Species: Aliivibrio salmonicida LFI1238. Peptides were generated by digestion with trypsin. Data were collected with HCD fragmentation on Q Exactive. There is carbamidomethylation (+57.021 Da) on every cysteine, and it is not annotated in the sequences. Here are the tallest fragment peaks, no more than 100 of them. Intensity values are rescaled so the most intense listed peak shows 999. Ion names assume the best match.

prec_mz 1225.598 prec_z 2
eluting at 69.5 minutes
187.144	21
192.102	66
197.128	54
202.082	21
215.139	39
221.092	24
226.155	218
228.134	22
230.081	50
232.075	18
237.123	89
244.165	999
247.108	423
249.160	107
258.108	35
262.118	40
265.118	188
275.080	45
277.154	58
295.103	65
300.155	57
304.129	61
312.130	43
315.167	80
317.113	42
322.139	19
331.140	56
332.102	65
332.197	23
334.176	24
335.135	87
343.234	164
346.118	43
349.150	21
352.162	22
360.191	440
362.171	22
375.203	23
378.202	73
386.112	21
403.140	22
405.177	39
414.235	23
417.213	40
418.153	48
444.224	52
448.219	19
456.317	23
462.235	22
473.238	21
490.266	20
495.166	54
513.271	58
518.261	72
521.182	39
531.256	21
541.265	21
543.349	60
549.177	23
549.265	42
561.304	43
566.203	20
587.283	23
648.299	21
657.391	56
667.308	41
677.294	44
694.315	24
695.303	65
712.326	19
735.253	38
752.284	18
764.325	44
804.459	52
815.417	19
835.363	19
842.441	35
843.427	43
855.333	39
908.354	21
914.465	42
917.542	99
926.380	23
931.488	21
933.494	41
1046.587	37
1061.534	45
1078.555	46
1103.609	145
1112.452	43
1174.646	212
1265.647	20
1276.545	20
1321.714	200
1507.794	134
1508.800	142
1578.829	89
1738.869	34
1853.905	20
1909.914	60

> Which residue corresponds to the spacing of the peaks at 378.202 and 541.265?
Observed difference: 163.063. Matching residue: tyrosine (Y). Residue mass: 163.063.

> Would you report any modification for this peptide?
Modifications to report: none.

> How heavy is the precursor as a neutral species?
Subtract 1.00728 from the m/z and multiply the result by 2: 2449.181 Da.

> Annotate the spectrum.
y2 (244.165); b3-H2O (360.191); b2-H2O (247.108); y2-H2O (226.155); y11 (1174.646); y12 (1321.714); b2 (265.118); y3 (343.234); y10 (1103.609); y13 iso1 (1508.800); y13 (1507.794); LY-CO internal (249.160); y8 (917.542); a2 (237.123); y14 (1578.829); YGN internal (335.135); NSL internal (315.167); b3 (378.202); b6-NH3 (695.303); GNC internal (332.102); y5 (543.349); y17 (1909.914); a4 (513.271); LY internal (277.154); GEL internal (300.155); FNS-H2O internal (331.140); y6 (657.391); YGNC internal (495.166); VP internal (197.128); y7 (804.459); CAW internal (418.153); NC internal (275.080); b9-NH3 (1112.452); NCA internal (346.118); FN internal (262.118); b7-NH3 (855.333); TL internal (215.139); FAGE internal (405.177); y9 (1046.587); AGE internal (258.108); y15 (1738.869); LYG internal (334.176); b6-H2O (694.315); YG internal (221.092); NSLV internal (414.235); y4 (456.317); LFN internal (375.203); GNCA internal (403.140); LFNS internal (462.235); NS internal (202.082); FNS internal (349.150); TL-CO internal (187.144); b4 (541.265); b10 (1276.545); LYGN internal (448.219); b6 (712.326); CA internal (232.075)

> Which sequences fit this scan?
YTLYGNCAWFAGELFNSLVPK
Estimated confidence: near certain, 99%

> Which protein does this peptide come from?
Extracellular protein (VSAL_II0252, B6EQM9), residues 174 to 194.

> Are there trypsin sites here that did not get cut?
No missed cleavages.

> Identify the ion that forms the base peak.
The peak at m/z 244.165 comes from y2, that is, the last 2 residues (PK), charge 1+.

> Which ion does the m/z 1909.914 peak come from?
The identity of the m/z 1909.914 peak is y17: the last 17 residues (GNCAWFAGELFNSLVPK), charge 1+.